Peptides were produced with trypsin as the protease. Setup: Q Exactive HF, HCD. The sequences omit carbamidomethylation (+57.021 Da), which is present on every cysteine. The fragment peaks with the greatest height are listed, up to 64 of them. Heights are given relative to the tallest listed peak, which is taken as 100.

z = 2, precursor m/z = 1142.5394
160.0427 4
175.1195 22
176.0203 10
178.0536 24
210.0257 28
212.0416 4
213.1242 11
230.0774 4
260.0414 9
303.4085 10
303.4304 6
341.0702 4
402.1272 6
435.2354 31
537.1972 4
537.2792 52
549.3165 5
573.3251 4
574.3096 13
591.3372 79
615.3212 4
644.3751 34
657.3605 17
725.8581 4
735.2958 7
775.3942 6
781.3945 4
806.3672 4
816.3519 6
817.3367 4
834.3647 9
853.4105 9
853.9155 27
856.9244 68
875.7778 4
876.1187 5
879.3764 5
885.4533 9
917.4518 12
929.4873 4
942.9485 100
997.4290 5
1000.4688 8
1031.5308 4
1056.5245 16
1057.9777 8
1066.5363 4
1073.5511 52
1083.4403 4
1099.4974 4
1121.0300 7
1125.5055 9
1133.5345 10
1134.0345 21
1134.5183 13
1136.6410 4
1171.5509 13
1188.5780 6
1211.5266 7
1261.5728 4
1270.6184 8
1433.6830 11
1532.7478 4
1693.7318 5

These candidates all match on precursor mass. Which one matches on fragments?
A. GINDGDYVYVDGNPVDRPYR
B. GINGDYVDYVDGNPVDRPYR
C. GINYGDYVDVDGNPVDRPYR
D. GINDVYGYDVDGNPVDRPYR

A

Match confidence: confident
Annotated peaks: y1 (175.1195) | int ND (230.0774) | int NDGD (402.1272) | y3 (435.2354) | y4-H2O (573.3251) | y4-NH3 (574.3096) | y4 (591.3372) | y12²⁺ (725.8581) | b7 (735.2958) | y13²⁺ (775.3942) | a8 (806.3672) | b8-H2O (816.3519) | b8-NH3 (817.3367) | b8 (834.3647) | y14²⁺ (856.9244) | y7-NH3 (885.4533) | y16²⁺ (942.9485) | b9 (997.4290) | y17²⁺ (1000.4688) | y9-NH3 (1056.5245) | y9 (1073.5511) | prec-H2O²⁺ (1133.5345) | prec-NH3²⁺ (1134.0345) | y10-NH3 (1171.5509) | y10 (1188.5780) | b11 (1211.5266) | y11-NH3 (1270.6184) | y12-NH3 (1433.6830) | y13-NH3 (1532.7478) | b16 (1693.7318)